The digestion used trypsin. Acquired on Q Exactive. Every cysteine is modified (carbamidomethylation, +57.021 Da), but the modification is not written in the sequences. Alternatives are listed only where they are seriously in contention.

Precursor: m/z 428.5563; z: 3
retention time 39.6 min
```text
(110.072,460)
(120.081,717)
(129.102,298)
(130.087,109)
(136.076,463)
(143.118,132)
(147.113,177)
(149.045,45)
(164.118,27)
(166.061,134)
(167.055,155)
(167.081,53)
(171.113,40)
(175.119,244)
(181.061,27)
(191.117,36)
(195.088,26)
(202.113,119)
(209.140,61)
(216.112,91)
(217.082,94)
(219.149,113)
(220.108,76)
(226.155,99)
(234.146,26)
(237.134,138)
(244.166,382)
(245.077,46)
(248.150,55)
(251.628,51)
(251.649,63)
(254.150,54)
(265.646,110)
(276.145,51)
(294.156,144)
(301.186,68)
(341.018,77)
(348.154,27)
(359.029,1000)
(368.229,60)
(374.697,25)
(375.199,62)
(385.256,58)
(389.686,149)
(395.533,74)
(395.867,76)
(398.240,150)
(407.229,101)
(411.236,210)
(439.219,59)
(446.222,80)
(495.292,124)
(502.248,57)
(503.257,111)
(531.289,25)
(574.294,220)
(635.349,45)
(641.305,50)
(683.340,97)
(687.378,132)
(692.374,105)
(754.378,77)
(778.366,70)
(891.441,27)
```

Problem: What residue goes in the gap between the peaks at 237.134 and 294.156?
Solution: With a residue mass of 57.021, glycine (G) matches the gap of 57.022.

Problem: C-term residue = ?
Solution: It is lysine (K).

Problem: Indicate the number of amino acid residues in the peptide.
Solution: Number of residues: 11.

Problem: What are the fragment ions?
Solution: 110.07 -> imm H; 120.08 -> imm F; 129.10 -> y(1)-H2O; 130.09 -> y(1)-NH3; 136.08 -> imm Y; 147.11 -> y(1); 209.14 -> a(2); 226.16 -> y(2)-H2O; 237.13 -> b(2); 244.17 -> y(2); 265.65 -> b(5)++; 276.15 -> b(3)-H2O; 294.16 -> b(3); 348.15 -> internal AFE; 374.70 -> b(7)++; 395.53 -> y(10)+++; 395.87 -> y(10)+++ 13C; 407.23 -> y(3); 439.22 -> b(8)++; 446.22 -> y(7)++; 683.34 -> y(5); 754.38 -> y(6); 891.44 -> y(7)

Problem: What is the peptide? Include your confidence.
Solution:
- VHGVHAFEYPK: 99%
Likely co-fragmented peptide: GLLAQAER (2+, m/z 429.25): 171.11 -> b(2); 175.12 -> y(1); 375.20 -> y(3); 503.26 -> y(4); 574.29 -> y(5); 687.38 -> y(6)